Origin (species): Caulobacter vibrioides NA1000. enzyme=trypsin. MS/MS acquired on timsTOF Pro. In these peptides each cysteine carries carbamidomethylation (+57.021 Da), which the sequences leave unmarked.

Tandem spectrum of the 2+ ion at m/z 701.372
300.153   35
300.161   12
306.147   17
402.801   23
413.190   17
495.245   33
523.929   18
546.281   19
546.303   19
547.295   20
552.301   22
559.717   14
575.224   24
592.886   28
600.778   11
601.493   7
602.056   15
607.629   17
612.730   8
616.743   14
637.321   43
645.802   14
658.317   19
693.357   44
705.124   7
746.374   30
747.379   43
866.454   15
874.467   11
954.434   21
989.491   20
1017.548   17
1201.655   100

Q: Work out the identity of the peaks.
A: 746.374: y6, 874.467: y7, 989.491: y8, 495.245: y8++, 1201.655: y10, 300.153: b3, 658.317: y5-NH3, 954.434: b9-NH3

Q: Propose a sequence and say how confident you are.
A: AEVIDKAEDRQK (confident)

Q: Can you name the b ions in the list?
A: b3.

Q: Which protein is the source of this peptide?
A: Carbamoyl phosphate synthase large chain (carB, Q9A4D6), residues 120 to 131.

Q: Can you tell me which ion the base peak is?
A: The annotation at m/z 1201.655 is y10, which stands for the last 10 residues (VIDKAEDRQK), charge 1+.

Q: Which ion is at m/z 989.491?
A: The signal at m/z 989.491 is annotated y8: the last 8 residues (DKAEDRQK), charge 1+.